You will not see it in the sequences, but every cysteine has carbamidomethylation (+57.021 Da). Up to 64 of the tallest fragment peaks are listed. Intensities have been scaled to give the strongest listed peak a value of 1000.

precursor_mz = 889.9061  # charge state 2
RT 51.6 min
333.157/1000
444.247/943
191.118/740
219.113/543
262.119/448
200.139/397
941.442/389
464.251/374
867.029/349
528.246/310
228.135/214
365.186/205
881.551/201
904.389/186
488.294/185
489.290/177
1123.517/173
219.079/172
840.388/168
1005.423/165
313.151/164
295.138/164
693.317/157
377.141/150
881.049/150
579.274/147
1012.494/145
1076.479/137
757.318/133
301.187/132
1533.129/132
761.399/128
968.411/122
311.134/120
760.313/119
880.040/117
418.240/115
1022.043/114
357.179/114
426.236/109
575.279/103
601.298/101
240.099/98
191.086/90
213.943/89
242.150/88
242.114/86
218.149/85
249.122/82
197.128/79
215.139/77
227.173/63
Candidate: AFNIEQATFNDYM[+15.9949]AK (prob. 99%)
Modified residues: oxidation on M13; Theoretical neutral mass: 1777.7981 Da; Share of listed intensity explained: 50%; Backbone bonds with an ion: 10 of 14; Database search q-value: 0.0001
Peak labels: 333.157 (b3) | 191.118 (a2) | 219.113 (b2) | 200.139 (y2-H2O) | 941.442 (y8-CH4SO) | 464.251 (y4-CH4SO) | 528.246 (y4) | 365.186 (y3) | 904.389 (y7) | 840.388 (y7-CH4SO) | 1005.423 (y8) | 693.317 (y6-CH4SO) | 579.274 (y5-CH4SO) | 1076.479 (y9) | 757.318 (y6) | 301.187 (y3-CH4SO) | 357.179 (internal NIE) | 575.279 (b5) | 218.149 (y2)

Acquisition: Recorded for this sample: organism: Escherichia coli prey with Bdellovibrio bacteriovorus predator; strain: B. bacteriovorus HD100 Δbd0875 on E. coli S17-1; material: empty bdelloplasts enriched by Percoll gradient; genotype: predator deletion of bd0875 (MIDAS adhesin). The protease here was trypsin. How were the spectra acquired? On Q Exactive, using HCD.